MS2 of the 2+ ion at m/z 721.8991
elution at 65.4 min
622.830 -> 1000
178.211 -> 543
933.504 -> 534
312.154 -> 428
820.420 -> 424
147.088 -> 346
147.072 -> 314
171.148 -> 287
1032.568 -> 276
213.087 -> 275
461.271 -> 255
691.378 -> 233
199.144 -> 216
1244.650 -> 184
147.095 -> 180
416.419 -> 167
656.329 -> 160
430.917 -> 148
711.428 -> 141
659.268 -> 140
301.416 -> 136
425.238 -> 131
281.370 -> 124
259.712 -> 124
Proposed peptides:
#1 VVPDVLEMVGLSGK (high, 90%)
Mods: none; Formula: C64H111N15O20S; Calculated monoisotopic mass: 1441.7851 Da; Precursor mass error: -1.0 ppm; Bonds covered: 6 of 13; Neutral mass: 1441.784 Da; Residues the ladder does not order: P3-D4, M8-V9, G10-K14
Interpreted peaks: {"a2": 171.148, "b2": 199.144, "int(PD)": 213.087, "int(VPD)": 312.154, "int(PDVL)": 425.238, "y5": 461.271, "y12^2+": 622.830, "y7": 691.378, "y8": 820.420, "y9": 933.504, "y10": 1032.568, "y12": 1244.650}

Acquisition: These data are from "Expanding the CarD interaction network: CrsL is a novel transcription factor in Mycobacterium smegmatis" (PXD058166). Sample species: Mycolicibacterium smegmatis. Digestion was done with trypsin. Note that the data were acquired on Orbitrap Fusion Lumos with HCD fragmentation.